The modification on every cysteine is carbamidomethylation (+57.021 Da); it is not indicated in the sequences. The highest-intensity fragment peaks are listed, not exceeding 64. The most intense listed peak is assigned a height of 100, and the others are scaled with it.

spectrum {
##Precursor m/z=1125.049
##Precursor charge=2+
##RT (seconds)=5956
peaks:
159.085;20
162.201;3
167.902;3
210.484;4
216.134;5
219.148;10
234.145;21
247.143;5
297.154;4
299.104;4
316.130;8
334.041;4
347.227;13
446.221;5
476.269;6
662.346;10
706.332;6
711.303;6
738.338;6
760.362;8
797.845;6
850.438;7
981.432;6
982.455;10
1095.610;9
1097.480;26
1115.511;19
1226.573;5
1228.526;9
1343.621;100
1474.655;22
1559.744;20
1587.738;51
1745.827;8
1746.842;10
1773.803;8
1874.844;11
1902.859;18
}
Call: FVDGNARPEEIDMLWELSK
Reliability: 0.99
Alternatives: none
Chemical formula: C100H153N25O32S
Share of listed intensity explained: 69%
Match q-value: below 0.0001
Neutral mass: 2248.083 Da
Order not fixed by the main ion series: F1-V2, D3-R7, P8-E10, I11-D12, S18-K19
What each peak is: 216.13 y2-H2O, 219.15 a2, 234.15 y2, 247.14 b2, 316.13 internal WE, 347.23 y3, 476.27 y4, 662.35 y5, 760.36 b7, 1115.51 b10, 1343.62 b12, 1474.66 b13, 1559.74 a14, 1587.74 b14, 1745.83 a15, 1746.84 a15 M+1, 1773.80 b15, 1902.86 b16

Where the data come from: Conditions of this sample: organism: Cuerna striata; material: spermatostyles (pooled from several males); extract: SDS-PAGE gel slice, in-gel tryptic digest; fraction: gel slice 2. Enzyme used for proteolysis: trypsin. Measurements were performed with Orbitrap Fusion Lumos as the instrument.